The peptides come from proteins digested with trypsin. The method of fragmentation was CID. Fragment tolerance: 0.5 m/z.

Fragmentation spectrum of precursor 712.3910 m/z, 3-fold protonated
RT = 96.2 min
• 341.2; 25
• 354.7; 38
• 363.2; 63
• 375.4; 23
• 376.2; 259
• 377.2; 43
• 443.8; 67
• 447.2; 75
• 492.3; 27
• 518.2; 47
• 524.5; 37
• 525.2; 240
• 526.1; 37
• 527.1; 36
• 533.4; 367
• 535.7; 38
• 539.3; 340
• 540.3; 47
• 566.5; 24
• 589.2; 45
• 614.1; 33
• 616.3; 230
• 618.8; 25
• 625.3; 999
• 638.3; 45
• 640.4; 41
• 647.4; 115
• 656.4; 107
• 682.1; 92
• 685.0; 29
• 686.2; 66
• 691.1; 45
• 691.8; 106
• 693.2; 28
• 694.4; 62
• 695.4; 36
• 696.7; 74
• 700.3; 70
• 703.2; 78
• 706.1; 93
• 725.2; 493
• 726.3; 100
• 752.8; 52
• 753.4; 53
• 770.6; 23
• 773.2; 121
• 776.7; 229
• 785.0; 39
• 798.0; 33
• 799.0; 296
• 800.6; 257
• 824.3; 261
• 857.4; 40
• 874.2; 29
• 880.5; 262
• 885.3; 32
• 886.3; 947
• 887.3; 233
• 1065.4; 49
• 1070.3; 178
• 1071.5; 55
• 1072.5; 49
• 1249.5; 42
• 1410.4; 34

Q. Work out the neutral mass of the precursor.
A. 2134.151 Da, the result of (m/z minus 1.00728) times 3.

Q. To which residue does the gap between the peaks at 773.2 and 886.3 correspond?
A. gap=113.1; residue=leucine or isoleucine (L/I); residue mass=113.1

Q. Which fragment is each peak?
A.
376.2  y1+
539.3  y2+
725.2  y3+
363.2  y3++
824.3  y4+
1065.4  y7+
533.4  y7++
1249.5  y9+
625.3  y9++
682.1  y10++
773.2  b4+
886.3  b5+
1070.3  b7+
535.7  b7++
656.4  b10++
1410.4  b11+
799.0  b12++
880.5  b13++
616.3  y9-H2O++
618.8  b9-H2O++
647.4  b10-H2O++
696.7  b11-H2O++
377.2  y1+ isotope
540.3  y2+ isotope
726.3  y3+ isotope
887.3  b5+ isotope
1071.5  b7+ isotope

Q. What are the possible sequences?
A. [+229.1629]-VEEWLPSPSGVWYK[+229.1629]
Conf.: near certain, 99%
Also possible: -

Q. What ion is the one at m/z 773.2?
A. Peak m/z 773.2 -> b4+: the first 4 residues (VEEW), charge 1+.

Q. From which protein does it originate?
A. Immunoglobulin superfamily member 3 (Igsf3, Q6ZQA6), residues 920 to 933.

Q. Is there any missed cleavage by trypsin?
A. It has none.

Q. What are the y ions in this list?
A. y1, y2, y3, y4, y7, y9 and y10.